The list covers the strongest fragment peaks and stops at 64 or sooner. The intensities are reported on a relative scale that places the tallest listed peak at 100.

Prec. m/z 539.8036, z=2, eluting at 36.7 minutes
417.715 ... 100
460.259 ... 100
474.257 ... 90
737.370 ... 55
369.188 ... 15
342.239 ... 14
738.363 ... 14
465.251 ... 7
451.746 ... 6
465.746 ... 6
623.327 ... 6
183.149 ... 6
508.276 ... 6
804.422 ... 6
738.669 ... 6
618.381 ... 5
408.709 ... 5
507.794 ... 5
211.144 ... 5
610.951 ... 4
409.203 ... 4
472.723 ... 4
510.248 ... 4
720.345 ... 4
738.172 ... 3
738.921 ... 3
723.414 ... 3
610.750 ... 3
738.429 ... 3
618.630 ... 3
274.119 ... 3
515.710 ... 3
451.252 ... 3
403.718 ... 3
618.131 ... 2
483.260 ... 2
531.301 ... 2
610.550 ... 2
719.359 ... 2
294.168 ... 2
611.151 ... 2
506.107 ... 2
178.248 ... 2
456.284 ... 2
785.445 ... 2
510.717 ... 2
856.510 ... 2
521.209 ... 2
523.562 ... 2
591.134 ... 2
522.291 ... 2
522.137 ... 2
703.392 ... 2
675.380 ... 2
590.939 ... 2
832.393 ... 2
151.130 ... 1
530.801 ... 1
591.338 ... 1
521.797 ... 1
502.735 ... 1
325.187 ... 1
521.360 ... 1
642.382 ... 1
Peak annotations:
342.239 → y3 +PIL
456.284 → y4 +N
785.445 → y7 +TDL
294.168 → b2 +HR
623.327 → b5 +TDL
737.370 → b6 +N
369.188 → b6^2
417.715 → b7^2 +P
474.257 → b8^2 +I
719.359 → b6-18
720.345 → b6-17
408.709 → b7-18^2
409.203 → b7-17^2
465.251 → b8-18^2
465.746 → b8-17^2
530.801 → p-18^2
183.149 → int(PI-28)
211.144 → int(PI)
325.187 → int(LNP)
Proposed sequence: HRTDLNPIL
ID confidence: very high, 99%
Modifications: none
Error: -0.4 ppm
Backbone bonds with an ion: 5 of 8
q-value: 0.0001
Species: Homo sapiens
Observed mass: 1077.593 Da
Stretches of unproven order: H1-R2, T3-L5

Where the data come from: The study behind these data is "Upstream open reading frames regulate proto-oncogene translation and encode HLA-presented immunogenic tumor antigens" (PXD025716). Sampled organism(s): Homo sapiens. The sample: material: CD34-enriched hematopoietic progenitor cells from mobilized blood; clinical group: benign (no hematological malignancy); extract: HLA class I peptides (W6/32 immunoaffinity); method: nano-LC-MS/MS, Orbitrap Fusion Lumos, CID, positive. No protease step here; the peptides were measured undigested. Dissociation method: CID.